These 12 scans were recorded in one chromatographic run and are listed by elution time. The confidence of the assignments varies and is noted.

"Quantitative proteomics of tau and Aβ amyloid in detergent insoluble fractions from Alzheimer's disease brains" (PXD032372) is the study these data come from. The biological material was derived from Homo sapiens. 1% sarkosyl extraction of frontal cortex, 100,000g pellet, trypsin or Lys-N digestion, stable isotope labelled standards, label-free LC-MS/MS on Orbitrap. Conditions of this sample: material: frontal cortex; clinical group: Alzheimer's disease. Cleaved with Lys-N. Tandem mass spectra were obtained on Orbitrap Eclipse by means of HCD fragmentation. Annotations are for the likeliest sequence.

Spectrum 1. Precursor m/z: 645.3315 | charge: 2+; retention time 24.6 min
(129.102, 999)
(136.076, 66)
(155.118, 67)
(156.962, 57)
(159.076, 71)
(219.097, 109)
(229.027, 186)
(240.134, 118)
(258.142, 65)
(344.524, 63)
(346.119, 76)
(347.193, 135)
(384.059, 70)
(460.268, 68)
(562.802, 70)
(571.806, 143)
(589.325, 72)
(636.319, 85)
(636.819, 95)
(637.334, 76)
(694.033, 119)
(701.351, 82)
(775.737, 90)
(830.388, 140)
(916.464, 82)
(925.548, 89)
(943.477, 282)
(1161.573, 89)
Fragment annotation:
219.097: y2+
347.193: y3+
460.268: y4+
589.325: y5+
1161.573: y10+
258.142: b2+
701.351: b6+
830.388: b7+
943.477: b8+
571.806: b10++
240.134: b2-H2O+
562.802: b10-H2O++
636.319: prec-H2O++
636.819: prec-NH3++
Putative IDs: {"KEVQTN(deam)ELKAE": "good", "KEVQ(deam)TNELKAE": "speculative"}
The doubt is over which residue is modified.
Molecular formula: C54H92N14O22 | Calculated monoisotopic mass: 1288.6511 Da | Explained intensity: 42%

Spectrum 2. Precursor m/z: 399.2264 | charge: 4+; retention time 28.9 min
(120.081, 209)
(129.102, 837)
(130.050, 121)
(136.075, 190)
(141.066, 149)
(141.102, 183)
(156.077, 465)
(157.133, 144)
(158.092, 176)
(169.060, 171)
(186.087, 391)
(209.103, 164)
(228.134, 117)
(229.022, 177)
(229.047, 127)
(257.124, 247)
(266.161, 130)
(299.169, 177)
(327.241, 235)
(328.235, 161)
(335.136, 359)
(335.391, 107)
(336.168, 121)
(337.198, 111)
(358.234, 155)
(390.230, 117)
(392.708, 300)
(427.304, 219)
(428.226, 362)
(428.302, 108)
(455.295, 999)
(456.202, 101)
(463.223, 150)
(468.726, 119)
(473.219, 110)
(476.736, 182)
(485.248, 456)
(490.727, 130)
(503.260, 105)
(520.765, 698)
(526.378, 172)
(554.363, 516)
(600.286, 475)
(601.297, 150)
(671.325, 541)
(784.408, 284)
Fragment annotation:
335.136: y2+
463.223: y3+
600.286: y4+
671.325: y5+
336.168: y5++
784.408: y6+
392.708: y6++
428.226: y7++
485.248: y8++
520.765: y9++
327.241: b3+
455.295: b5+
554.363: b6+
476.736: y8-NH3++
427.304: a5+
158.092: int. AN-CO
186.087: int. AN
209.103: int. AH
228.134: int. VAG
257.124: int. ANA
266.161: int. HK
299.169: int. NAL
337.198: int. AHK
136.075: immonium Y
Putative IDs: {"KVVAGVANALAHKYH(ox)": "tentative", "KVVAGVANALAH(ox)KYH": "speculative"}
The doubt is over which residue is modified.

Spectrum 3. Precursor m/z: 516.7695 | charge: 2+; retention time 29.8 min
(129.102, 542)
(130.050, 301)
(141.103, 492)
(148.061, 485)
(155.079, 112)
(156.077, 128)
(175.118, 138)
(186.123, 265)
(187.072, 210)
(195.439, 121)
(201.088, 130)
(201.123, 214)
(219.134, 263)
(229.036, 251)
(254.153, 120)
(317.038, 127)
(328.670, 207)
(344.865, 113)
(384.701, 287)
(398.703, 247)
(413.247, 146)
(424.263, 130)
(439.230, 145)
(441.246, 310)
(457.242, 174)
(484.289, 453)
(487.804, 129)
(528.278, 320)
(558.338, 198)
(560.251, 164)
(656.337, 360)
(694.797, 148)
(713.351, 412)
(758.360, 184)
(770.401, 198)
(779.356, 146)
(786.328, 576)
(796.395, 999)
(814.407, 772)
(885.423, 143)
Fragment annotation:
219.134: y2+
186.123: b2+
457.242: b4+
528.278: b5+
656.337: b6+
328.670: b6++
713.351: b7+
814.407: b8+
201.123: y2-H2O+
439.230: b4-H2O+
796.395: b8-H2O+
398.703: b8-H2O++
Putative IDs: {"KGVD(cam)AQGTLS": "tentative", "(cam)-KGVDAQGTLS": "speculative", "K(cam)GVDAQGTLS": "speculative"}
The doubt is over which residue is modified.

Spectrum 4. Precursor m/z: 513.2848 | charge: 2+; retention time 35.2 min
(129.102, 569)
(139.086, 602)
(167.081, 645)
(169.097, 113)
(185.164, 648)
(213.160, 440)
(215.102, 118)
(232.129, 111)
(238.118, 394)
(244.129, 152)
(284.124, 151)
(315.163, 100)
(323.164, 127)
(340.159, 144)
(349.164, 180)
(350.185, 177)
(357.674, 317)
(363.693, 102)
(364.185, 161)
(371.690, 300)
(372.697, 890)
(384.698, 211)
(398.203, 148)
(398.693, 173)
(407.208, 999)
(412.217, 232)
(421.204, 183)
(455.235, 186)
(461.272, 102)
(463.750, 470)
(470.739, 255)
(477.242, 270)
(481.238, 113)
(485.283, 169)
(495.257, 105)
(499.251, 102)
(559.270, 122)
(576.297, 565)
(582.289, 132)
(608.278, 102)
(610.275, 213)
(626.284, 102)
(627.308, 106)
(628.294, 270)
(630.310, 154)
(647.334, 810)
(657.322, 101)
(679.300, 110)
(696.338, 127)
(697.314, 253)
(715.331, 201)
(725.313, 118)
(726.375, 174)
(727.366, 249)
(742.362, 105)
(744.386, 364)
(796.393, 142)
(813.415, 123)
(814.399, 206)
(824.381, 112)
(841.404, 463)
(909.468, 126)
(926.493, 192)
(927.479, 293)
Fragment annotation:
232.129: y2+
461.272: y4+
576.297: y5+
647.334: y6+
744.386: y7+
372.697: y7++
813.415: y8+
407.208: y8++
926.493: y9+
463.750: y9++
213.160: b2+
215.102: y2-NH3+
315.163: y3-H2O+
559.270: y5-NH3+
630.310: y6-NH3+
726.375: y7-H2O+
727.366: y7-NH3+
363.693: y7-H2O++
364.185: y7-NH3++
398.203: y8-H2O++
398.693: y8-NH3++
909.468: y9-NH3+
455.235: y9-NH3++
185.164: a2+
139.086: int. S(-h2o)P-CO
167.081: int. S(-h2o)P
169.097: int. PA
238.118: int. S(-h2o)PA
244.129: int. DK
284.124: int. PAD
412.217: int. PADK
627.308: int. PADKTN
Putative IDs: {"VLS(-h2o)PADKTNV": "good"}
Molecular formula: C45H76N12O15 | Calculated monoisotopic mass: 1024.5553 Da | Explained intensity: 61%

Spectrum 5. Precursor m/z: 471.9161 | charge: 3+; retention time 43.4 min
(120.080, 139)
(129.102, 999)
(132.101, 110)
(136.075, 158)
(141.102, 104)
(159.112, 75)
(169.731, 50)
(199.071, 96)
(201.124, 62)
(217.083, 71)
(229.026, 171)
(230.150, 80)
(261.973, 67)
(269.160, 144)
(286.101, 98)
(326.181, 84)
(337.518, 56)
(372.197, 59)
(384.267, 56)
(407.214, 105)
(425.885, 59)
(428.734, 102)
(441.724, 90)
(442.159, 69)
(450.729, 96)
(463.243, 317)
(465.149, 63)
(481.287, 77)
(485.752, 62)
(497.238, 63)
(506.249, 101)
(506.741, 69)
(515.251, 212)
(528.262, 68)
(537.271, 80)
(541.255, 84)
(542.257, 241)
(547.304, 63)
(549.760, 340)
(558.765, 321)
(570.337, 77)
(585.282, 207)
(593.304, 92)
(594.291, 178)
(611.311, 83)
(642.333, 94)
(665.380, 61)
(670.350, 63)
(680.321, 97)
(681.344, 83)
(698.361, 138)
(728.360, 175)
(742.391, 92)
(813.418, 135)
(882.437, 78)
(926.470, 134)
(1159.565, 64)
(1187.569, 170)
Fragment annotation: -
Putative IDs: no confident match

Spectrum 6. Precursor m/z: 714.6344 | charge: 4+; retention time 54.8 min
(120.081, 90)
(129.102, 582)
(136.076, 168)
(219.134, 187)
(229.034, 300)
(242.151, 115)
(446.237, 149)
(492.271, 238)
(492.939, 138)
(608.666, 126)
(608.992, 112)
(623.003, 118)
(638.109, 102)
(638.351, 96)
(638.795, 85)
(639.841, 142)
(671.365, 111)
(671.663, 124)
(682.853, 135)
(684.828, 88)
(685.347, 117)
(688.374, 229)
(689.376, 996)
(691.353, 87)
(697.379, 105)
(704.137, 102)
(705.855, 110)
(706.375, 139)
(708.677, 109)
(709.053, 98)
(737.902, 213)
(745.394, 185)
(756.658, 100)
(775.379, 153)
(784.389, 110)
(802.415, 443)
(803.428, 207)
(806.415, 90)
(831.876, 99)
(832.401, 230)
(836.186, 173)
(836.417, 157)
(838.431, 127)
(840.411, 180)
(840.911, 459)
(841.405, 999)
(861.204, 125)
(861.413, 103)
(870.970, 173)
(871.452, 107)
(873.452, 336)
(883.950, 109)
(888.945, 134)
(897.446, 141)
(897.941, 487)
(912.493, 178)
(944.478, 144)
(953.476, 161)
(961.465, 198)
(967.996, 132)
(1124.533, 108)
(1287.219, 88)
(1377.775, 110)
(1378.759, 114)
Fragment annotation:
688.374: y6+
745.394: y7+
802.415: y8+
873.452: y9+
944.478: y10+
691.353: y15++
639.841: b11++
689.376: b12++
737.902: b13++
492.271: b13+++
242.151: y2-H2O+
682.853: y15-NH3++
838.431: y18-NH3++
912.493: b17-NH3++
Putative IDs: {"KPQLAQK(cam)PSQDVPPPATAAAGGPPHPQL": "speculative", "KPQLAQKPSQD(cam)VPPPATAAAGGPPHPQL": "speculative"}
The doubt is over which residue is modified.

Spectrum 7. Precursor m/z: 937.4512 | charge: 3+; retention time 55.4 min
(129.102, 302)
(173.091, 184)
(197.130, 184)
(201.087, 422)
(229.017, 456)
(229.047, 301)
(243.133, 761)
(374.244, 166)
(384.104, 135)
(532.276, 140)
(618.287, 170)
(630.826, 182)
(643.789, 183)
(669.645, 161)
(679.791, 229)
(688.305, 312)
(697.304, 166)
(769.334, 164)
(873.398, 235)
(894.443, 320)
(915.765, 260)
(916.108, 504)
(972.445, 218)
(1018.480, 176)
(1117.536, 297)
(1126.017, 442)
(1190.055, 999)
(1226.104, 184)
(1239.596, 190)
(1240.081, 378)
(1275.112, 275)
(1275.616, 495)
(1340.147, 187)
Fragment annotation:
1117.536: y10+
532.276: b5+
618.287: b12++
697.304: b14++
1126.017: b22++
1190.055: b23++
1239.596: b24++
1275.112: b25++
243.133: y2-H2O+
873.398: b9-H2O+
688.305: b14-H2O++
173.091: int. AE-CO
201.087: int. AE
1275.616: b25++ isotope
Putative IDs: {"KSSQTSGTNEQSSAIVSARDSEQVAEL via the M+1 peak": "good"}
Molecular formula: C112H189N35O49 | Calculated monoisotopic mass: 2808.3373 Da | Explained intensity: 52%

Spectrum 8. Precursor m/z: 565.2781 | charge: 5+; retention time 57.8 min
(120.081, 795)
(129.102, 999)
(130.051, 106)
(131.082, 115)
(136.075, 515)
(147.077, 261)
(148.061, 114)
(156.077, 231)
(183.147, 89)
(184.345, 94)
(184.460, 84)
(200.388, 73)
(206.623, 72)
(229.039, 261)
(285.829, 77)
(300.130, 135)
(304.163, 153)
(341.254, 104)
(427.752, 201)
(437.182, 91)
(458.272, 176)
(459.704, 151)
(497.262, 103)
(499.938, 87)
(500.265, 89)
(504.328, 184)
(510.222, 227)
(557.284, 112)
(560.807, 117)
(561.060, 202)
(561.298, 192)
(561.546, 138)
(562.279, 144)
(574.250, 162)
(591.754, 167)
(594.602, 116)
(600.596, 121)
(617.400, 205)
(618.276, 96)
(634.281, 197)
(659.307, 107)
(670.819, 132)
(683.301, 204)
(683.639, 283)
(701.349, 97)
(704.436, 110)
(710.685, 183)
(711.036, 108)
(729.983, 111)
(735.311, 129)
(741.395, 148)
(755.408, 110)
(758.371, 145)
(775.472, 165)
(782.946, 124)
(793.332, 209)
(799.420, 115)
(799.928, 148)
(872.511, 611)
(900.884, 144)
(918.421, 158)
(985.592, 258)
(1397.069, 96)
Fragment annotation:
156.077: y1+
300.130: y3+
437.182: y4+
574.250: y5+
758.371: y7+
459.704: y8++
510.222: y9++
591.754: y10++
735.311: y13++
600.596: y16+++
634.281: y17+++
683.301: y18+++
341.254: b3+
617.400: b5+
704.436: b6+
775.472: b7+
120.081: immonium F
136.075: immonium Y
683.639: y18+++ isotope
Putative IDs: {"KVLYLSAFTSKDEGTYTC(cam)ALHHSGH": "firm"}
Molecular formula: C125H188N34O39S | Calculated monoisotopic mass: 2821.3494 Da | Explained intensity: 36% | Termini: one end was not made by the enzyme

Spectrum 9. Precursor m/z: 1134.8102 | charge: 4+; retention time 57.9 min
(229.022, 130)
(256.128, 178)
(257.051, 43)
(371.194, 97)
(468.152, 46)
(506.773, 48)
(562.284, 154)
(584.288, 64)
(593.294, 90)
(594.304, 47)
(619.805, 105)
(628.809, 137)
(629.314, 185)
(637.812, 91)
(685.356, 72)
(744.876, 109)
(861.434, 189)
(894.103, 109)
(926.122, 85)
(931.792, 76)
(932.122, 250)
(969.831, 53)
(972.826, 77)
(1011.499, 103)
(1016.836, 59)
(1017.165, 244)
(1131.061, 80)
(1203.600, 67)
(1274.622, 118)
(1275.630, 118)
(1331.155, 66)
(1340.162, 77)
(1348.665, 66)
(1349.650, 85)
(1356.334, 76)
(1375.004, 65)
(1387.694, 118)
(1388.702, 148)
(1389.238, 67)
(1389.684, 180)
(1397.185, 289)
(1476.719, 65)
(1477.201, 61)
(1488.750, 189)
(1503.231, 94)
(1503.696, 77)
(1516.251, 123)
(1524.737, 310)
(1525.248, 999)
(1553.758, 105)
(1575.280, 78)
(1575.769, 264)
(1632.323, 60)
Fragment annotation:
1203.600: y10+
1274.622: y11+
637.812: y11++
1131.061: y19++
1516.251: y26++
1503.696: b13+
593.294: y10-H2O++
628.809: y11-H2O++
629.314: y11-H2O++ isotope
1275.630: y11+ isotope
Putative IDs: {"MNTEAEQQLLHHARNGNAEEVRQLLETM(ox)ARNEVIADINC(cam) via the M+2 peak": "speculative", "M(ox)NTEAEQQLLHHARNGNAEEVRQLLETMARNEVIADINC(cam) via the M+2 peak": "speculative", "MNTEAEQQLLHHARN(deam)GNAEEVRQLLETM(ox)ARNEVIADINC(cam) via the M+1 peak": "speculative"}

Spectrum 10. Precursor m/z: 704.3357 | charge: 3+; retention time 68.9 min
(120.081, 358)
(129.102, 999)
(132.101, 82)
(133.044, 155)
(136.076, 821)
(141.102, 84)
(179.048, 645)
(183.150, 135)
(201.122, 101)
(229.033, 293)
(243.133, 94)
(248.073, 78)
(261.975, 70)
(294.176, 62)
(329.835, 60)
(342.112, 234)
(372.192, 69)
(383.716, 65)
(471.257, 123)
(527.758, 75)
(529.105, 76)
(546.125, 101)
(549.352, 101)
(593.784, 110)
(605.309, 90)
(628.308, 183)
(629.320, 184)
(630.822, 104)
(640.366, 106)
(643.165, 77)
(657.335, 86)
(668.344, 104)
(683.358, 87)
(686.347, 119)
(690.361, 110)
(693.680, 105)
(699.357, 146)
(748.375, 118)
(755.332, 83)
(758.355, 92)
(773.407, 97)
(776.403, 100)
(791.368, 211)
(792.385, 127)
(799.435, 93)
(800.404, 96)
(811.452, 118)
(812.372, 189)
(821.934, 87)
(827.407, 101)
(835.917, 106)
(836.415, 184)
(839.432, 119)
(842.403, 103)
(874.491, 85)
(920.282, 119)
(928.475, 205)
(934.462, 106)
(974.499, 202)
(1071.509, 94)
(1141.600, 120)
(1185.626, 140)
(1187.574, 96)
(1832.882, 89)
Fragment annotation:
179.048: y1+
342.112: y2+
755.332: y6+
812.372: y7+
549.352: b5+
811.452: b7+
1071.509: b9+
593.784: b10++
800.404: b14++
835.917: b15++
527.758: b9-NH3++
827.407: b15-NH3++
372.192: int. GDKA
120.081: immonium F
133.044: immonium C(cam)
136.076: immonium Y
836.415: b15++ isotope
Putative IDs: {"KIVHAFDMEDLGDKAVYC(cam)": "firm"}
Molecular formula: C93H143N23O29S2 | Calculated monoisotopic mass: 2109.9863 Da | Explained intensity: 36% | Termini: one end was not made by the enzyme

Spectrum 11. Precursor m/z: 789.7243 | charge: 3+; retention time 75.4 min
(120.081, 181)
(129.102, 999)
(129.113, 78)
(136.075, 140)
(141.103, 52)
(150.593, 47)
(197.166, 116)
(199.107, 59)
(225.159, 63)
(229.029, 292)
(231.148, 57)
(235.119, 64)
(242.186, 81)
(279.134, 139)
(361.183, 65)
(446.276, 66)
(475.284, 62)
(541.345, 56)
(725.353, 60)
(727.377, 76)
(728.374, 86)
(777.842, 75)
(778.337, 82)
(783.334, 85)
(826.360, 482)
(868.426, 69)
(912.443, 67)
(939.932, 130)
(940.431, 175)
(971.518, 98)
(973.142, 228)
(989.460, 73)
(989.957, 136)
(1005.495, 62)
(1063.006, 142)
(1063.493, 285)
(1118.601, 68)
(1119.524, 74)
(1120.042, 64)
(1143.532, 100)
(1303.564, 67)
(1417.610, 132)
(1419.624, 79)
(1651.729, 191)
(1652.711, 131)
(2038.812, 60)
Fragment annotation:
727.377: y5+
1143.532: y9+
1303.564: y10+
1417.610: y11+
777.842: y12++
1651.729: y13+
826.360: y13++
939.932: y16++
989.460: y17++
1063.006: y18++
1119.524: y19++
242.186: b2+
475.284: b9++
940.431: y7-NH3+
225.159: b2-NH3+
868.426: b16-NH3++
120.081: immonium F
129.113: immonium R
136.075: immonium Y
728.374: y5+ isotope
778.337: y12++ isotope
989.957: y17++ isotope
Putative IDs: {"KIFVGGIPHNC(cam)GETELREYF via the M+1 peak": "firm"}
Molecular formula: C107H160N28O31S | Calculated monoisotopic mass: 2365.1525 Da | Explained intensity: 45%

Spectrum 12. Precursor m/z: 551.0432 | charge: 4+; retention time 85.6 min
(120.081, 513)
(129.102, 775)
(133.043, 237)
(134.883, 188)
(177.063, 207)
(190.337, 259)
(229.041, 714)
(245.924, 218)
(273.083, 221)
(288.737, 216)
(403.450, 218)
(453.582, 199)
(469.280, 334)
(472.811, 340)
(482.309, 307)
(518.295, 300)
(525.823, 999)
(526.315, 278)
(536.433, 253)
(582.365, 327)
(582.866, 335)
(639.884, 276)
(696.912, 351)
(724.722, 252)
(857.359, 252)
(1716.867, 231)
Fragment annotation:
482.309: y4+
469.280: y8++
525.823: y9++
582.365: y10++
639.884: y11++
518.295: b4+
120.081: immonium F
133.043: immonium C(cam)
582.866: y10++ isotope
Putative IDs: {"KFLEMC(cam)NDLLARVEPPLR": "good"}
Molecular formula: C97H161N27O27S2 | Calculated monoisotopic mass: 2200.1497 Da | Explained intensity: 41% | Termini: one end was not made by the enzyme